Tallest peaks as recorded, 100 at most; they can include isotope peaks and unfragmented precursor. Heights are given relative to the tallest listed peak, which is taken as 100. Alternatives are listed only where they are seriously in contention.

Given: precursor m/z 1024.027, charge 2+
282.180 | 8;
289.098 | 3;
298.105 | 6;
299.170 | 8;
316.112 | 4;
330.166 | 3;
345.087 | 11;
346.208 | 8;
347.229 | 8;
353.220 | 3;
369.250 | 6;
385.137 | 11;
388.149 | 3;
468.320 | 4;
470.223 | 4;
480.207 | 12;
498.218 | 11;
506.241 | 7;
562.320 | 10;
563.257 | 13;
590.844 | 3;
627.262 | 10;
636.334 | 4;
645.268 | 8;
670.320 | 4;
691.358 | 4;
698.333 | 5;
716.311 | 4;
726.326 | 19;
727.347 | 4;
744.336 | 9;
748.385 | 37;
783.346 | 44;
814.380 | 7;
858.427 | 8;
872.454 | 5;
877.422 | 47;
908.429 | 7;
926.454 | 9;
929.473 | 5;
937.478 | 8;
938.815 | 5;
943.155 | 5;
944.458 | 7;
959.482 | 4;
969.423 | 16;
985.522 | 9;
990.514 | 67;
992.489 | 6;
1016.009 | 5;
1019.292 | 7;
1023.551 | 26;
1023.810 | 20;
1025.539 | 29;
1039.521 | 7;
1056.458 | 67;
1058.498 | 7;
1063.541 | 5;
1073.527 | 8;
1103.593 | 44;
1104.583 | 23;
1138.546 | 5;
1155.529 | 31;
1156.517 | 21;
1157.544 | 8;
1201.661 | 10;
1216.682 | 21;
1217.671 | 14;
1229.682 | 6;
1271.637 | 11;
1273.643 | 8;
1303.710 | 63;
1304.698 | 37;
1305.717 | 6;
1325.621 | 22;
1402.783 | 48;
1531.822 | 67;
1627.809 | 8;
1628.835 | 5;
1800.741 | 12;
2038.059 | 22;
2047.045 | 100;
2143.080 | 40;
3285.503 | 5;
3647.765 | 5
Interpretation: EGESIEVSLLLEGESQSLK
ID confidence: high, 99%
Also possible: none close
Formula: C87H147N21O35
Monoisotopic mass: 2046.0368 Da
Matched intensity: 46%
Bond coverage: 12 of 18
Protein's organism: Flavobacterium johnsoniae
Measured neutral mass: 2046.039 Da
Fragment assignments: 347.229 is y3, 562.320 is y5, 691.358 is y6, 748.385 is y7, 877.422 is y8, 990.514 is y9, 1103.593 is y10, 1216.682 is y11, 1303.710 is y12, 1402.783 is y13, 1531.822 is y14, 316.112 is b3, 645.268 is b6, 744.336 is b7, 944.458 is b9, 298.105 is b3-H2O, 385.137 is b4-H2O, 498.218 is b5-H2O, 627.262 is b6-H2O, 726.326 is b7-H2O, 926.454 is b9-H2O, 1039.521 is b10-H2O, 2047.045 is precursor, 330.166 is internal ESI

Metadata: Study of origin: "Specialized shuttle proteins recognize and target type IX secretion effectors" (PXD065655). Sample from Flavobacterium johnsoniae. Sample details: strain: CJ1827 (streptomycin-resistant derivative of ATCC 17061); material: cell lysate; medium: Casitone Yeast Extract (CYE); extract: anti-GFP co-immunoprecipitation after DSSO cross-linking. The digesting enzyme was trypsin. Acquisition instrument: Q Exactive Plus. The peak lists were processed by MaxQuant, which moves fragments of known charge to their 1+ m/z.